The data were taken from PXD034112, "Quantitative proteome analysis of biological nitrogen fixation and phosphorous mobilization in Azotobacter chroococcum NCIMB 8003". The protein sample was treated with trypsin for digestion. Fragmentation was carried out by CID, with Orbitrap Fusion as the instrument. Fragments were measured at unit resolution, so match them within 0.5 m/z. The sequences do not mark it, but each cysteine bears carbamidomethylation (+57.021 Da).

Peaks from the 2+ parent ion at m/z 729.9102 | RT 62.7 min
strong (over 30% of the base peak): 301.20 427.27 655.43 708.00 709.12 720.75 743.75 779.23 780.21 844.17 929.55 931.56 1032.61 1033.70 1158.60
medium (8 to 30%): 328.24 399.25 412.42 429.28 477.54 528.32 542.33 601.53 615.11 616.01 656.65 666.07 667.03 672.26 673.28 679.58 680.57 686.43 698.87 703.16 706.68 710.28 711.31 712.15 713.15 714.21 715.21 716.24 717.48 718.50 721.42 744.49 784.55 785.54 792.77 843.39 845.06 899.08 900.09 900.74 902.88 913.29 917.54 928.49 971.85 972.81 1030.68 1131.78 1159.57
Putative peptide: AGQAVTFELLQGPK
Assignment confidence: very high
Modifications: none
Elemental formula: C66H107N17O20
Calculated monoisotopic mass: 1457.7878 Da
Bonds covered: 9 of 13
Precursor neutral mass: 1457.806 Da
Annotated peaks:
mz,ion
301.20,y3
328.24,b4
399.25,a5
427.27,b5
429.28,y4
528.32,b6
542.33,y5
655.43,y6
666.07,y12++
720.75,precursor-H2O++
784.55,y7
785.54,y7 13C
917.54,b9
931.56,y8
1030.68,b10
1032.61,y9
1033.70,y9 13C
1131.78,y10
1158.60,b11
1159.57,b11 13C